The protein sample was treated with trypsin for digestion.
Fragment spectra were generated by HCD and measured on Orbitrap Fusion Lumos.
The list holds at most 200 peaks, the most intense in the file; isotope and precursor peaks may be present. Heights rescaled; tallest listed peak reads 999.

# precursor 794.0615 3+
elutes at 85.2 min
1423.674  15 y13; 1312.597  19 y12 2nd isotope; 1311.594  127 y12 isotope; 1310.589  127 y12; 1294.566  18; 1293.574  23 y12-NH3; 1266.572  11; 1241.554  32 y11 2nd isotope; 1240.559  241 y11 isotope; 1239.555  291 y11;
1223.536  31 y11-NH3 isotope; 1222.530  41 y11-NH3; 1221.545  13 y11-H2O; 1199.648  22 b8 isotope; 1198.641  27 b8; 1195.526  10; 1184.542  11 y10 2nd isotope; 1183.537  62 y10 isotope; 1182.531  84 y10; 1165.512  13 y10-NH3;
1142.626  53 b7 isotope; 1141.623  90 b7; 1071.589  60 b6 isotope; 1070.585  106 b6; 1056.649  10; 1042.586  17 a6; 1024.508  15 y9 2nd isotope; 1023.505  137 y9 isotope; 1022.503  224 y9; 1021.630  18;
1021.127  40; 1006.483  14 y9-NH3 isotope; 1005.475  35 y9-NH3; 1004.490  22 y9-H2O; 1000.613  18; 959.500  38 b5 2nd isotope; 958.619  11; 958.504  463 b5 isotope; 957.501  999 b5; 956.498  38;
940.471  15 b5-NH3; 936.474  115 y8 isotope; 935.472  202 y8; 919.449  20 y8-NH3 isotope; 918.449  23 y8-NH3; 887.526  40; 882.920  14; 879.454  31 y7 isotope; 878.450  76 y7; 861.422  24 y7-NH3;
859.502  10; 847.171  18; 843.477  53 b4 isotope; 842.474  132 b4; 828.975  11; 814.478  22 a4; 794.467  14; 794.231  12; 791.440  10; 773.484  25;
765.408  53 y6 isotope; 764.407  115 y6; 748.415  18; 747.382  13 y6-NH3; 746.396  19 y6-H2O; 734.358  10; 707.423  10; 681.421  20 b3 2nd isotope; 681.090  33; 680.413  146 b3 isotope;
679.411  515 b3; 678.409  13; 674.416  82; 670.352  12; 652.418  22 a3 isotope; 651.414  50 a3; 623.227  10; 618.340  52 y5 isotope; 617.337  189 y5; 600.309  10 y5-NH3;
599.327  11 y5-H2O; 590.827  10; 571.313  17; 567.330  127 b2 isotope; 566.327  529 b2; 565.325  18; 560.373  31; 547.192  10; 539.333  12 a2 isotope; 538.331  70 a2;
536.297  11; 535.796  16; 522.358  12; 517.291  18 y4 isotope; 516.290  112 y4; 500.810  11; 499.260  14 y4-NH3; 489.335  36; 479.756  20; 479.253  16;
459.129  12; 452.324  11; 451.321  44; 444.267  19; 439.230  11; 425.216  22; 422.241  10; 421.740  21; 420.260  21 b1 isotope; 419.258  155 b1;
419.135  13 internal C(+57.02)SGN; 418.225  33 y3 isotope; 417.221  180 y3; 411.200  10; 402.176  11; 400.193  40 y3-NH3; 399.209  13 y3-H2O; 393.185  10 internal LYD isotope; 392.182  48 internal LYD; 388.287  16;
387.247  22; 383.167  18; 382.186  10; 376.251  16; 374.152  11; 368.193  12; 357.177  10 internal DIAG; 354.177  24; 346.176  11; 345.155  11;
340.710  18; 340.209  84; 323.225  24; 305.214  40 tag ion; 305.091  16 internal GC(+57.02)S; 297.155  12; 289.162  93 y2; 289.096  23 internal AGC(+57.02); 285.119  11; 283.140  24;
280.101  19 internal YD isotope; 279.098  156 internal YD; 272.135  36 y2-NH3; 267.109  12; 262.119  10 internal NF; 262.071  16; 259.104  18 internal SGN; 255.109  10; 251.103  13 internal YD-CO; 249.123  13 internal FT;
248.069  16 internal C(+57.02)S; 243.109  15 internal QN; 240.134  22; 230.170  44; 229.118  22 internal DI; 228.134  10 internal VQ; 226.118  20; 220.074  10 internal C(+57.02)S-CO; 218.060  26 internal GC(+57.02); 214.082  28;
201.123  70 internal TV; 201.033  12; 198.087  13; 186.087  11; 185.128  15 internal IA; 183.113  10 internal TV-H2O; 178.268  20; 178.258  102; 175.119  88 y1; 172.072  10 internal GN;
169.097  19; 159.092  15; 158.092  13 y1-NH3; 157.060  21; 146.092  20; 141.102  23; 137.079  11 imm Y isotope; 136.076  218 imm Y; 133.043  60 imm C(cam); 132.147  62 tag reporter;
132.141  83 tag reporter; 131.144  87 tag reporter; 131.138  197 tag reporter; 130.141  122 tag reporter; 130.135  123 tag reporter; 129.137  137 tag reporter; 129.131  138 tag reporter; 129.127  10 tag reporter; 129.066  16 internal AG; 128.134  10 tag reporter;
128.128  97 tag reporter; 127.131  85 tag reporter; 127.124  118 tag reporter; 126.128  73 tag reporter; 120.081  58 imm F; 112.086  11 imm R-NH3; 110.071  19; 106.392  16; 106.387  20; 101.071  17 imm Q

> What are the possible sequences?
(+304.21)-NFLYDIAGC(+57.02)SGNFTVQNR - 0.99

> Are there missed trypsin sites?
Zero missed sites.

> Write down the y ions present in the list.
y1, y2, y3, y4, y5, y6, y7, y8, y9, y10, y11, y12 and y13.

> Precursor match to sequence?
A theoretical m/z of 794.0607 puts the error at +1.0 ppm.

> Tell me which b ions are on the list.
b1, b2, b3, b4, b5, b6, b7 and b8.